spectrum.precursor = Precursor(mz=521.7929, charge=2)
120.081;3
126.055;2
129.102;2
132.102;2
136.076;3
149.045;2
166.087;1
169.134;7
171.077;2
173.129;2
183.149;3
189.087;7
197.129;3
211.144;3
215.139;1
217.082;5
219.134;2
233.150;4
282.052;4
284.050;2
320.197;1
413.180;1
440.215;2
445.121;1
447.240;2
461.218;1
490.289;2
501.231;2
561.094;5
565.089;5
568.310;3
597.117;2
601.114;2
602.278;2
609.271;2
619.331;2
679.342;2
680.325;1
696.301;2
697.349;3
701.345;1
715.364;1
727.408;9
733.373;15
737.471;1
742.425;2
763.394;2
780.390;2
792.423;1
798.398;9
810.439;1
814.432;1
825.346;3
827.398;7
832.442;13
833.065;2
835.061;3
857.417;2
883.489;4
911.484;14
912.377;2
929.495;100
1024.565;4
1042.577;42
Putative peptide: IPVNEKETL [99%]
Modifications: none | Elemental formula: C46H79N11O16 | Error: +0.6 ppm | Protein match: Histone deacetylase complex subunit SAP30L (SAP30L, Q9HAJ7) | Residues: 150-158 | Taxon: Homo sapiens | Observed mass: 1041.571 Da | Order not fixed by the main ion series: K6-E7
Peak labels:
120.081;3 "?"
126.055;2 "?"
129.102;2 "?"
132.102;2 "y_1"
136.076;3 "?"
149.045;2 "?"
166.087;1 "?"
169.134;7 "int(PV-CO)"
171.077;2 "?"
173.129;2 "?"
183.149;3 "a_2"
189.087;7 "?"
197.129;3 "int(PV)"
211.144;3 "b_2"
215.139;1 "y_2-H2O"
217.082;5 "?"
219.134;2 "?"
233.150;4 "y_2"
282.052;4 "?"
284.050;2 "?"
320.197;1 "?"
413.180;1 "?"
440.215;2 "int(PVNE)"
445.121;1 "?"
447.240;2 "b_8-H2O++"
461.218;1 "?"
490.289;2 "y_4"
501.231;2 "int(NEKE)"
561.094;5 "?"
565.089;5 "?"
568.310;3 "int(PVNEK)"
597.117;2 "?"
601.114;2 "?"
602.278;2 "?"
609.271;2 "?"
619.331;2 "y_5"
679.342;2 "?"
680.325;1 "?"
696.301;2 "?"
697.349;3 "int(PVNEKE)"
701.345;1 "?"
715.364;1 "y_6-H2O"
727.408;9 "?"
733.373;15 "y_6"
737.471;1 "?"
742.425;2 "?"
763.394;2 "?"
780.390;2 "?"
792.423;1 "b_7-H2O"
798.398;9 "?"
810.439;1 "b_7"
814.432;1 "y_7-H2O"
825.346;3 "?"
827.398;7 "?"
832.442;13 "y_7"
833.065;2 "?"
835.061;3 "?"
857.417;2 "?"
883.489;4 "a_8"
911.484;14 "b_8"
912.377;2 "?"
929.495;100 "y_8"
1024.565;4 "?"
1042.577;42 "prec"
Likely also present: SEFKAM(ox)DSI/2 at m/z 522.24, with b_2 217.082, y_2 219.134, y_6 680.325, b_7 825.346, y_7 827.398, b_8 912.377

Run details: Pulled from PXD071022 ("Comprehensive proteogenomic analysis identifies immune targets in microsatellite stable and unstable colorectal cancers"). Sampled organism(s): Homo sapiens. No protease was used to prepare these peptides. Measurements were performed with Orbitrap Ascend as the instrument.